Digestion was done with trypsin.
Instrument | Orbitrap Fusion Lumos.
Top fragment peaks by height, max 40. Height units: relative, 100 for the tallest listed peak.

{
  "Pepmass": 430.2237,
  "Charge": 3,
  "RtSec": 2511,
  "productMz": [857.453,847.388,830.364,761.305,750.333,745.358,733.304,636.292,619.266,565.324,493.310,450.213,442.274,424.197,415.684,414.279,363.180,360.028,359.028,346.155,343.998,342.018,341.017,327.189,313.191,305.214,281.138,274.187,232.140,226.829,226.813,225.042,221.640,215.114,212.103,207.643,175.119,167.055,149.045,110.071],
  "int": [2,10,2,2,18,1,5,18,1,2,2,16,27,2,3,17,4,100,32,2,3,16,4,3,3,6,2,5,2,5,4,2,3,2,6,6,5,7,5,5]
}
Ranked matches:
1) [TMTpro]-HPNWSMGR, very high
Mods: a TMTpro tag on the N-terminus
Theoretical neutral mass: 1287.6467 Da
Mass error: +2.0 ppm
Cleavages seen: 7 of 7
Stretches of unproven order: none
Matched peaks:
110.071: H immonium
175.119: y1
212.103: int PN
215.114: y2-NH3
221.640: b1²⁺
232.140: y2
305.214: whole tag
327.189: b3²⁺
346.155: y3-NH3
363.180: y3
414.279: a1
415.684: y7-NH3²⁺
424.197: y7²⁺
442.274: b1
450.213: y4
619.266: y5-NH3
636.292: y5
733.304: y6-NH3
750.333: y6
830.364: y7-NH3
847.388: y7